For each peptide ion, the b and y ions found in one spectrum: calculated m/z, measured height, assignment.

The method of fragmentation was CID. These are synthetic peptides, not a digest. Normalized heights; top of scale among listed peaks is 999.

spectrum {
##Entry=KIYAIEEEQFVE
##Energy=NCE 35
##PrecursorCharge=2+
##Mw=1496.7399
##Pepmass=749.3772
# mass | Relative intensity | ion
242.186 | 14 | b2+
247.129 | 140 | y2+
394.197 | 65 | y3+
405.250 | 79 | b3+
424.232 | 3 | b7++
476.287 | 155 | b4+
522.256 | 64 | y4+
552.782 | 27 | b9++
589.371 | 999 | b5+
626.316 | 457 | b10++
651.298 | 147 | y5+
675.851 | 777 | b11++
718.413 | 261 | b6+
780.341 | 85 | y6+
847.456 | 389 | b7+
909.384 | 534 | y7+
976.499 | 158 | b8+
1022.468 | 84 | y8+
1093.505 | 89 | y9+
1104.557 | 256 | b9+
1251.626 | 441 | b10+
1256.568 | 76 | y10+
1350.694 | 103 | b11+
1369.652 | 1 | y11+
}

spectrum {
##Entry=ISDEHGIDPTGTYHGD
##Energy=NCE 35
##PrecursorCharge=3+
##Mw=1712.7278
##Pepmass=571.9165
# mass | Relative intensity | ion
191.066 | 17 | y2+
201.123 | 46 | b2+
246.098 | 1 | y4++
291.630 | 5 | b5++
296.622 | 10 | y5++
316.150 | 20 | b3+
320.140 | 6 | b6++
325.132 | 17 | y6++
328.125 | 16 | y3+
375.656 | 11 | y7++
376.682 | 33 | b7++
424.183 | 999 | y8++
434.196 | 408 | b8++
445.193 | 16 | b4+
481.696 | 171 | y9++
482.722 | 31 | b9++
491.188 | 50 | y4+
533.246 | 134 | b10++
538.238 | 27 | y10++
561.757 | 44 | b11++
582.252 | 27 | b5+
592.236 | 66 | y5+
612.281 | 23 | b12++
635.278 | 20 | y12++
639.273 | 35 | b6+
649.258 | 354 | y6+
699.800 | 36 | y13++
750.305 | 103 | y7+
752.357 | 153 | b7+
757.313 | 342 | y14++
762.342 | 47 | b14++
790.852 | 29 | b15++
800.829 | 523 | y15++
847.358 | 247 | y8+
867.384 | 639 | b8+
962.385 | 49 | y9+
964.437 | 10 | b9+
1065.485 | 6 | b10+
1075.469 | 2 | y10+
1122.506 | 3 | b11+
1132.491 | 5 | y11+
1386.617 | 1 | b13+
}

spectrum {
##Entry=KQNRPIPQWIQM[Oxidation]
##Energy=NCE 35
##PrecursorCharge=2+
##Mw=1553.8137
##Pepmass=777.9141
# mass | Relative intensity | ion
257.161 | 7 | b2+
294.112 | 77 | y2+
369.224 | 7 | b6++
371.204 | 7 | b3+
407.196 | 58 | y3+
417.751 | 3 | b7++
481.780 | 26 | b8++
527.305 | 119 | b4+
574.820 | 95 | b9++
593.275 | 99 | y4+
624.358 | 20 | b5+
631.362 | 253 | b10++
695.391 | 881 | b11++
721.334 | 45 | y5+
737.442 | 999 | b6+
818.387 | 534 | y6+
834.494 | 42 | b7+
931.471 | 5 | y7+
962.553 | 183 | b8+
1028.523 | 70 | y8+
1148.632 | 183 | b9+
1184.625 | 15 | y9+
1261.716 | 379 | b10+
1298.667 | 40 | y10+
1389.775 | 40 | b11+
1426.726 | 22 | y11+
}

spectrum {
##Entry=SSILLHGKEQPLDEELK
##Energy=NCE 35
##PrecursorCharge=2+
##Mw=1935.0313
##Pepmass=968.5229
# mass | Relative intensity | ion
389.239 | 33 | y3+
401.239 | 61 | b4+
486.256 | 35 | y8++
514.324 | 16 | b5+
518.282 | 341 | y4+
547.304 | 12 | b10++
633.309 | 240 | y5+
651.382 | 340 | b6+
652.372 | 175 | b12++
708.404 | 134 | b7+
709.886 | 172 | b13++
711.865 | 280 | y12++
746.393 | 14 | y6+
768.407 | 222 | y13++
774.407 | 16 | b14++
824.949 | 328 | y14++
836.499 | 264 | b8+
838.928 | 479 | b15++
843.446 | 708 | y7+
881.491 | 267 | y15++
895.470 | 415 | b16++
1093.600 | 706 | b10+
1100.547 | 268 | y9+
1190.653 | 9 | b11+
1228.642 | 185 | y10+
1285.663 | 999 | y11+
1303.737 | 97 | b12+
1418.764 | 558 | b13+
1422.722 | 385 | y12+
1535.806 | 54 | y13+
1547.806 | 136 | b14+
1648.891 | 17 | y14+
1676.849 | 91 | b15+
}